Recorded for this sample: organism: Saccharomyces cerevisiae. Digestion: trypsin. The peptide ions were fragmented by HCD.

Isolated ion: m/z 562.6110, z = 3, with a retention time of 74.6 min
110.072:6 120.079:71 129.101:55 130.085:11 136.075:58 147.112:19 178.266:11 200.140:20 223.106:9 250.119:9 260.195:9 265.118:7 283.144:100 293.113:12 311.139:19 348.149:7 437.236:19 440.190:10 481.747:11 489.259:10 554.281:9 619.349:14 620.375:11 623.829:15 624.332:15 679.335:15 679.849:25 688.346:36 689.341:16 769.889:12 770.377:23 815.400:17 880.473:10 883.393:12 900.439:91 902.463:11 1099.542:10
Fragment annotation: 147.112 is y(1) +K | 260.195 is y(2) +L | 689.341 is y(6) | 900.439 is y(8) +PN | 623.829 is y(11)++ +FAK | 688.346 is y(12)++ +E | 769.889 is y(13)++ +Y | 311.139 is b(2) +FY | 440.190 is b(3) +E | 129.101 is y(1)-H2O | 130.085 is y(1)-NH3 | 679.335 is y(12)-H2O++ | 283.144 is a(2) | 200.140 is AK internal | 265.118 is YE-CO internal | 293.113 is YE internal | 120.079 is immonium F | 136.075 is immonium Y | 624.332 is y(11)++ isotope
Proposed peptide: FYEFAKPNDENALK 99%
Molecular formula: C78H112N18O24
Theoretical neutral mass: 1684.8097 Da
Precursor mass error: +0.9 ppm
Share of listed intensity explained: 72%
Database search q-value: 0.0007
Precursor neutral mass: 1684.811 Da